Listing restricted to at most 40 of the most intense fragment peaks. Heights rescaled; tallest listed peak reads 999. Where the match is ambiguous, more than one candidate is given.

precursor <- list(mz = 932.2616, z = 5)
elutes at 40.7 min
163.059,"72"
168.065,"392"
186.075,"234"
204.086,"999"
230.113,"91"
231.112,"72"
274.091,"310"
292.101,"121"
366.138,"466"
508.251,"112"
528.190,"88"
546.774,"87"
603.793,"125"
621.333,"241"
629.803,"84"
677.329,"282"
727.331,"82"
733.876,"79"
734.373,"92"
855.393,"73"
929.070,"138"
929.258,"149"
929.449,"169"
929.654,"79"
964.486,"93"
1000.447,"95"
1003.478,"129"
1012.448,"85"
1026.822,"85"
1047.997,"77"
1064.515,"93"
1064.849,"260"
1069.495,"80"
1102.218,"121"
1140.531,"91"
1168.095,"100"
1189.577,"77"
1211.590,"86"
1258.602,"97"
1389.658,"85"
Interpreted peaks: 1258.602 is y10; 629.803 is y10²⁺; 1389.658 is y24²⁺; 1026.822 is y27³⁺ +ATQ; 1064.515 is y28³⁺ +L; 1102.218 is y29³⁺ +I; 508.251 is b4; 621.333 is b5 +L; 964.486 is b8 +SQQ; 546.774 is b9²⁺ +Q; 603.793 is b10²⁺ +N; 677.329 is b11²⁺ +F; 733.876 is b12²⁺ +I; 734.373 is b12²⁺ M+1; 1064.849 is y28³⁺ M+1
Putative IDs:
#1 HQELLSQQQNFILATQSAQAFLDQHGHNLTPEEQQMLQQK [0.90]
Mods: none
Formula: C201H314N60O66S
Calculated monoisotopic mass: 4656.2779 Da
Explained intensity: 31%
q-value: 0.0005
Order taken from the database: H1-L4, S6-Q8, A14-Q16, S17-T30, P31-K40

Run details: Protein digestion was performed with trypsin. Fragmentation | HCD.